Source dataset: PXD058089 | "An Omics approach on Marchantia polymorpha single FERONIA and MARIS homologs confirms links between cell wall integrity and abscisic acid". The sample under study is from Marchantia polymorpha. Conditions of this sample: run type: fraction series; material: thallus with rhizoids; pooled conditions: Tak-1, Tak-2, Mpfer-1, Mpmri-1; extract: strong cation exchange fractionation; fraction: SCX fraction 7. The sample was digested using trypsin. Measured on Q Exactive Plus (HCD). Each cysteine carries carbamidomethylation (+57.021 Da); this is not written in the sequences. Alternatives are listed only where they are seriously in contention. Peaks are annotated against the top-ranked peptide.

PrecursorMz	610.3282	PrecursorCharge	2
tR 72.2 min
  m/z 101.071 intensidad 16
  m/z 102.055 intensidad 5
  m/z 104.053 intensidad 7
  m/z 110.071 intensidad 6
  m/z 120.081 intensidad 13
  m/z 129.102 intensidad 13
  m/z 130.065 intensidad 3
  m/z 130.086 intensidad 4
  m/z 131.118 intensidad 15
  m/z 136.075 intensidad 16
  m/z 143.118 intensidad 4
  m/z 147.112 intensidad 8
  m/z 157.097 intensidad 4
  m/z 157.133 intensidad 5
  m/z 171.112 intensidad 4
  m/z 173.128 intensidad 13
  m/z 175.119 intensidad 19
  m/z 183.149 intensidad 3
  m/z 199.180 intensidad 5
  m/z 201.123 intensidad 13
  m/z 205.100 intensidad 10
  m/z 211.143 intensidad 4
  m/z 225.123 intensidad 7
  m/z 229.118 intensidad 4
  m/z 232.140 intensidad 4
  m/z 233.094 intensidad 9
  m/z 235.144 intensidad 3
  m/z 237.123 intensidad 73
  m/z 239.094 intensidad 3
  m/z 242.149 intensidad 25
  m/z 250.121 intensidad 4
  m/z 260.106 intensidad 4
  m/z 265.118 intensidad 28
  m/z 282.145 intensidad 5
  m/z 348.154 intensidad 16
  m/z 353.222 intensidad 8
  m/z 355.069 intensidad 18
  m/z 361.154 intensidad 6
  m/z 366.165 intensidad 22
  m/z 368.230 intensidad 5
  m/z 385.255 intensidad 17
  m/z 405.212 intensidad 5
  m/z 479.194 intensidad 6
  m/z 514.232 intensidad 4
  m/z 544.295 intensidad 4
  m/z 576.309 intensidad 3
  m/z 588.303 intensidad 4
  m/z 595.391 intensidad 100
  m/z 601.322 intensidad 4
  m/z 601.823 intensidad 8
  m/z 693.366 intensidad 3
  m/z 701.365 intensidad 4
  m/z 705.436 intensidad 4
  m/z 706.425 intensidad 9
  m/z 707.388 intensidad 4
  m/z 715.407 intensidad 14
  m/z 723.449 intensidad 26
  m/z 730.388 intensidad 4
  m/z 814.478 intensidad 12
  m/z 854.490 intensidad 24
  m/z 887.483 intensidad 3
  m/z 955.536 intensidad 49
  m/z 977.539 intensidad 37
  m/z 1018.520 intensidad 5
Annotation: 175.119 y1 +R | 385.255 y3 +PL | 595.391 y5 +PL | 723.449 y6 +Q | 854.490 y7 +M | 955.536 y8 +T | 265.118 b2 +TY | 366.165 b3 +T | 368.230 y3-17 | 706.425 y6-17 | 348.154 b3-18 | 479.194 b4-18 | 237.123 a2 | 601.322 parent-18^2 | 183.149 internal PL-28 | 205.100 internal TM-28 | 211.143 internal PL | 233.094 internal TM | 260.106 internal MQ | 361.154 internal TMQ | 101.071 immonium Q | 104.053 immonium M | 136.075 immonium Y
Call: TYTMQPLPLR, probability 0.99
Modifications: none | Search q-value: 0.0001 | Measured neutral mass: 1218.642 Da | Order not shown by the fragments: T1-Y2, P6-L7, P8-L9
Probably co-isolated: LQYVQELVAR, 2+, precursor 609.85. Ions: 242.149 b2 | 405.212 b3 | 715.407 y6 | 814.478 y7 | 977.539 y8